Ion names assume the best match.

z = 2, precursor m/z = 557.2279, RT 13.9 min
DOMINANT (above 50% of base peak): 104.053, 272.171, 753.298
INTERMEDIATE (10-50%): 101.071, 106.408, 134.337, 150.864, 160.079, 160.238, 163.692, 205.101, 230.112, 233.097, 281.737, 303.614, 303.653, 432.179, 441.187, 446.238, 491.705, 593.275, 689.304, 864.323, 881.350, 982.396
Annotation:
- y2+, 272.171
- y4+, 446.238
- y5+, 593.275
- y6+, 753.298
- y7+, 881.350
- y7++, 441.187
- y8+, 982.396
- y8++, 491.705
- b2+, 233.097
- y6-CH4SO+, 689.304
- y7-NH3+, 864.323
- y7-H2O++, 432.179
- a2+, 205.101
- int TQ, 230.112
- imm(Q), 101.071
- imm(M), 104.053
Proposed sequence: MTQC[Carbamidomethyl]M[Oxidation]SSPR (confidence 0.99)
Mods: carbamidomethylation on C4 and oxidation on M5
Elemental formula: C41H72N14O16S3
Theoretical neutral mass: 1112.4413 Da
Mass error: -0.0 ppm
Share of listed intensity explained: 79%
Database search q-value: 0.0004
Precursor neutral mass: 1112.441 Da

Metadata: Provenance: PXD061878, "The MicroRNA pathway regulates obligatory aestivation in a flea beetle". Sample from Psylliodes chrysocephalus. The study asks whether the microRNA pathway regulates obligatory summer dormancy (aestivation) in the cabbage stem flea beetle. Female adults fed dsRNA against Dicer-1 and Drosha, or control dsRNA against GFP, were sampled before aestivation (5 days) and during aestivation (15 days), with controls also at 30 days. Whole-body proteomes were compared by label-free quantification. Recorded for this sample: material: whole body, adult females (pool of 4). The digest was prepared with trypsin. How were the spectra acquired? On Q Exactive, using HCD.